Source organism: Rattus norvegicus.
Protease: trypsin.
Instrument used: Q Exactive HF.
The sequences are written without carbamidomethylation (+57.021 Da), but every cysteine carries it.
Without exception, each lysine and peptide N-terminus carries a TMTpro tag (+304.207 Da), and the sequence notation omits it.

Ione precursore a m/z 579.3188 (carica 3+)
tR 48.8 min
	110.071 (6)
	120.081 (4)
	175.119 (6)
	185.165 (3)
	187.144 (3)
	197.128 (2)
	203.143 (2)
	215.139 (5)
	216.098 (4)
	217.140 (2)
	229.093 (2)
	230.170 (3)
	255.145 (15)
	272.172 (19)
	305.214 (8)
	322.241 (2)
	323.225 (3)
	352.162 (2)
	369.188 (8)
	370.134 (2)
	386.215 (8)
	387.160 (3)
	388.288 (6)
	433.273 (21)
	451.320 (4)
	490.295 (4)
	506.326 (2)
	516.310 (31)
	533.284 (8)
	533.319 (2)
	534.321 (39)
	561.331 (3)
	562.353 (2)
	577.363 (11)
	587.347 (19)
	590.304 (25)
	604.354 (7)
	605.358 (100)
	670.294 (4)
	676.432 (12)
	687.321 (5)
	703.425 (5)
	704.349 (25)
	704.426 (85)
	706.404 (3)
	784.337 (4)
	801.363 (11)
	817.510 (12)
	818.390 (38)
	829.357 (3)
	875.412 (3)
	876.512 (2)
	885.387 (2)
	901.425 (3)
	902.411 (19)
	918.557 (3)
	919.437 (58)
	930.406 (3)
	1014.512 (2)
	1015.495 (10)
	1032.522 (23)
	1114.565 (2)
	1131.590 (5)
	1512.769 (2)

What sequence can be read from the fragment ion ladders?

Converting the precursor at m/z 579.3188 (3+) to neutral mass gives 1734.935 Da.

y ladder, read from the C-terminal end, beginning with water plus a proton (19.018):
y1 175.119: +156.101 = R
y2 272.172: +97.053 = P
y3 386.215: +114.043 = N
y4 533.284: +147.069 = F
y5 590.304: +57.020 = G
y6 704.349: +114.045 = N
y7 818.390: +114.041 = N
y8 919.437: +101.047 = T
y9 1032.522: +113.085 = L/I
y10 1131.590: +99.068 = V
Last y ion to MH+: 604.35 = an unread stretch

Reading from the N-terminal end, the b series starts at a proton (1.007):
b1 433.273: +432.266 = Q with the terminal +304.21
b2 534.321: +101.048 = T
b3 605.358: +71.037 = A
b4 704.426: +99.068 = V
b5 817.510: +113.084 = L/I
b6 918.557: +101.047 = T

QTAVITNNGFNPR is the matched peptide, and its calculated mass is 1734.934 Da. These steps cannot tell L from I.

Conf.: confident, 99%
Peak identities: {"175.119": "y1 +R", "272.172": "y2 +P", "386.215": "y3 +N", "533.284": "y4 +F", "590.304": "y5 +G", "704.349": "y6 +N", "818.390": "y7 +N", "919.437": "y8 +T", "1032.522": "y9 +I", "1131.590": "y10 +V", "433.273": "b1 +Q", "534.321": "b2 +T", "605.358": "b3 +A", "704.426": "b4 +V", "817.510": "b5 +I", "918.557": "b6 +T", "255.145": "y2-NH3", "369.188": "y3-NH3", "687.321": "y6-NH3", "801.363": "y7-NH3", "901.425": "y8-H2O", "902.411": "y8-NH3", "1014.512": "y9-H2O", "1015.495": "y9-NH3", "1114.565": "y10-NH3", "516.310": "b2-H2O", "587.347": "b3-H2O", "506.326": "a2", "577.363": "a3", "676.432": "a4", "187.144": "int. IT-CO", "197.128": "int. IT-H2O", "215.139": "int. IT", "216.098": "int. TN", "229.093": "int. NN", "387.160": "int. TNNG", "120.081": "imm F", "305.214": "cleaved tag"}